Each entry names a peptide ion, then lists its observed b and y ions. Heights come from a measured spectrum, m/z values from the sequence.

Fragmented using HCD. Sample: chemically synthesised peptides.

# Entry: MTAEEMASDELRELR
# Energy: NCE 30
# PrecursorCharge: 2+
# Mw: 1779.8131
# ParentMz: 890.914
175.119   51 "y1"
233.095   16 "b2"
288.203   100 "y2"
304.133   3 "b3"
417.246   12 "y3"
433.175   17 "b4"
465.754   3 "y7++"
509.270   4 "y8++"
544.788   11 "y9++"
562.218   19 "b5"
610.309   49 "y10++"
674.830   51 "y11++"
686.431   27 "y5"
693.258   12 "b6"
739.351   5 "y12++"
747.316   5 "b13++"
764.295   11 "b7"
774.870   27 "y13++"
815.473   76 "y6"
825.394   12 "y14++"
930.500   5 "y7"
966.354   23 "b9"
1017.532   10 "y8"
1088.569   9 "y9"
1095.397   3 "b10"
1219.610   4 "y10"
1364.582   5 "b12"
1493.625   52 "b13"
1606.709   18 "b14"
$$$$

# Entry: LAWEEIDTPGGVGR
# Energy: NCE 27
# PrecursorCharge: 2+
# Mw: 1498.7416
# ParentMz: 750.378
175.119   2 "y1"
185.128   8 "b2"
232.140   12 "y2"
371.208   20 "b3"
388.230   3 "y4"
445.252   6 "y5"
500.250   20 "b4"
542.305   85 "y6"
629.293   29 "b5"
643.352   57 "y7"
658.318   30 "y12++"
742.377   11 "b6"
758.379   100 "y8"
857.404   7 "b7"
871.463   72 "y9"
958.452   8 "b8"
1000.506   89 "y10"
1129.548   59 "y11"
1315.628   12 "y12"
1386.665   4 "y13"
$$$$

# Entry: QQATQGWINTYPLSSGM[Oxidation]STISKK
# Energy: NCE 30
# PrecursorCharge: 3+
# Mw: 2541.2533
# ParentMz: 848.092
147.113   4 "y1"
257.124   16 "b2"
328.162   3 "b3"
362.240   14 "y3"
429.209   3 "b4"
434.234   3 "y8++"
521.266   5 "y10++"
557.268   3 "b5"
614.289   4 "b6"
626.334   55 "y12++"
663.404   4 "y6"
707.866   11 "y13++"
800.369   15 "b7"
815.411   10 "y15++"
867.460   11 "y8"
871.953   11 "y16++"
913.453   10 "b8"
954.492   15 "y9"
993.504   15 "y18++"
1041.525   35 "y10"
1143.575   9 "y21++"
1154.609   5 "y11"
1251.661   100 "y12"
1414.725   10 "y13"
$$$$

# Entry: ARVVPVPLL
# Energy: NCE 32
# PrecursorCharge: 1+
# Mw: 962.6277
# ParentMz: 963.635
228.146   15 "b2"
245.186   4 "y2"
327.214   8 "b3"
342.239   100 "y3"
426.282   37 "b4"
523.335   4 "b5"
538.360   42 "y5"
622.404   29 "b6"
637.428   4 "y6"
832.540   16 "b8"
$$$$